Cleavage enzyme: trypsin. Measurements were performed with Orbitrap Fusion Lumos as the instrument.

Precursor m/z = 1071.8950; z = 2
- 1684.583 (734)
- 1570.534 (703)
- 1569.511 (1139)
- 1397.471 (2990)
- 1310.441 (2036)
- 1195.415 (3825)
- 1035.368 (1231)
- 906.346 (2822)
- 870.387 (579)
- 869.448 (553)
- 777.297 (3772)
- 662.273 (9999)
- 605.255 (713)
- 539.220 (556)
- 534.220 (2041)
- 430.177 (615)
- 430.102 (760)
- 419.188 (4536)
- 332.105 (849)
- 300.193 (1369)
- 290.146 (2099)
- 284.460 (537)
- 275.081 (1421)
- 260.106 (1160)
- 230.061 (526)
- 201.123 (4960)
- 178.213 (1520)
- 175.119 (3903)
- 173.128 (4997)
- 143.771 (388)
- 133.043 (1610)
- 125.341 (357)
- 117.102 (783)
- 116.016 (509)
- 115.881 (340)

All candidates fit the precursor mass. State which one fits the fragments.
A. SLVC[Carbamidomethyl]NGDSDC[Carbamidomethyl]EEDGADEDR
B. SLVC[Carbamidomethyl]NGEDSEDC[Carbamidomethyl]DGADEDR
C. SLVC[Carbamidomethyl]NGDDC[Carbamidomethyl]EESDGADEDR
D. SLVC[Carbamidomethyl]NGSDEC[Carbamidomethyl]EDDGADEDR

A
Compare the matched b and y ions: 15 for A, 10 for B, 11 for C and 11 for D.

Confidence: very strong
Identified fragments: y1+ = 175.12, y2+ = 290.15, y3+ = 419.19, y4+ = 534.22, y5+ = 605.26, y6+ = 662.27, y7+ = 777.30, y8+ = 906.35, y9+ = 1035.37, y10+ = 1195.42, y11+ = 1310.44, y12+ = 1397.47, y14+ = 1569.51, b2+ = 201.12, b3+ = 300.19, a2+ = 173.13, int(VC[Carbamidomethyl]) = 260.11, int(C[Carbamidomethyl]N) = 275.08, Imm-C(cam) = 133.04